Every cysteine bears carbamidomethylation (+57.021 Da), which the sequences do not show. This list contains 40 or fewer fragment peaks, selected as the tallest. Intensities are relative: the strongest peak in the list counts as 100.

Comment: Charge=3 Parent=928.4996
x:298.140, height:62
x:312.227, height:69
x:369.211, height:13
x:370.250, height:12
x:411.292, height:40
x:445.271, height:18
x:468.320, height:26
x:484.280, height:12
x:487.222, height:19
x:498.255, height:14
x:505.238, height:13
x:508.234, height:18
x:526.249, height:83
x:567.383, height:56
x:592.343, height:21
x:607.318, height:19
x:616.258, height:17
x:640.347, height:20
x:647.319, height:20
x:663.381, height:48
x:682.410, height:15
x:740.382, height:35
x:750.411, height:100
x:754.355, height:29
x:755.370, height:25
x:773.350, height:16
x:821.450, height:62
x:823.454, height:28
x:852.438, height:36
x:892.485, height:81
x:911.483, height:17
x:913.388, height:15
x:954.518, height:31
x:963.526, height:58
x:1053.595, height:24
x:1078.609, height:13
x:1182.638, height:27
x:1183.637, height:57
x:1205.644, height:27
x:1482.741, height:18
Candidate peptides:
  VVLVGVDGSGAVEPEAVELAAASAFQAVK (confidence 99%)
Modifications: none
Chemical formula: C124H203N31O41
Theoretical neutral mass: 2782.4753 Da
Mass error: +0.6 ppm
Cleavages seen: 16 of 28
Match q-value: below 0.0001
Explained peaks: 445.271 (y4), 592.343 (y5), 663.381 (y6), 750.411 (y7), 821.450 (y8), 892.485 (y9), 963.526 (y10), 1205.644 (y12), 312.227 (b3), 411.292 (b4), 468.320 (b5), 567.383 (b6), 682.410 (b7), 954.518 (b11), 1053.595 (b12), 1182.638 (b13), 298.140 (internal PEA), 526.249 (internal PEAVE)

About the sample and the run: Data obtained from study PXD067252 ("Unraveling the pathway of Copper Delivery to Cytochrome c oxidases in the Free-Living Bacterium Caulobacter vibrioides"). Organism(s): Caulobacter vibrioides NA1000. Experimental condition: strain: NA1000; material: whole cells. Cleaved with trypsin. Measured on timsTOF Pro.